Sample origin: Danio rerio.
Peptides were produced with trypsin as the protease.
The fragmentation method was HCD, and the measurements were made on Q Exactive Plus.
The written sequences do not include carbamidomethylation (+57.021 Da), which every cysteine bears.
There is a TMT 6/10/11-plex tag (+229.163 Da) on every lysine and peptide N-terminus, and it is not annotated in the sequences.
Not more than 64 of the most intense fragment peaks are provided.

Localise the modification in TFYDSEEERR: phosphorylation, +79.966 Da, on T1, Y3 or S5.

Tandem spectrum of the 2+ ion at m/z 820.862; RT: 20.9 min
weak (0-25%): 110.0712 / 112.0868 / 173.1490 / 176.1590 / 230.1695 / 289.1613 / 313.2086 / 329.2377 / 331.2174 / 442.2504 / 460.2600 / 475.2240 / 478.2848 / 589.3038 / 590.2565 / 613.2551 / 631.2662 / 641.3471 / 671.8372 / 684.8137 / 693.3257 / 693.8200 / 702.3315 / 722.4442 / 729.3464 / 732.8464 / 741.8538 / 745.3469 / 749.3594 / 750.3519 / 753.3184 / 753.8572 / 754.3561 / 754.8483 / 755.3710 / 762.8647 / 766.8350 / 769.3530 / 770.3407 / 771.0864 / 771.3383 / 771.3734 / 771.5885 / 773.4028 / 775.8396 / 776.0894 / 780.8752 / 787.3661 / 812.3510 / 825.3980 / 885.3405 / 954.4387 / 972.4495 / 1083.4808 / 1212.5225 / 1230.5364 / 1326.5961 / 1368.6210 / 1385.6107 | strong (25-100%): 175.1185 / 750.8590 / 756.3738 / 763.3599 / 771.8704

The modified site is S5, giving TFYDS[Phospho]EEERR. The ions b3 at 641.3471, b4 at 756.3738 and y6 at 885.3405 fit S5 and not Y3. The evidence from b2 at 478.2848, b4 at 756.3738 and y6 at 885.3405 fits S5 and not T1.

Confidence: confident
What each peak is:
  771.8704 p-H3PO4²⁺
  756.3738 b4
  175.1185 y1
  787.3661 y6-H3PO4
  230.1695 tag ion
  331.2174 b1
  1368.6210 b9-H3PO4
  478.2848 b2
  684.8137 b9-H3PO4²⁺
  112.0868 Imm-R-NH3
  1083.4808 b7-H3PO4
  885.3405 y6
  1212.5225 b8-H3PO4
  954.4387 b6-H3PO4
  589.3038 y4
  460.2600 y3
  442.2504 y3-H2O
  641.3471 b3
  313.2086 y2-H2O
  812.3510 p-NH3²⁺
  825.3980 b5-H3PO4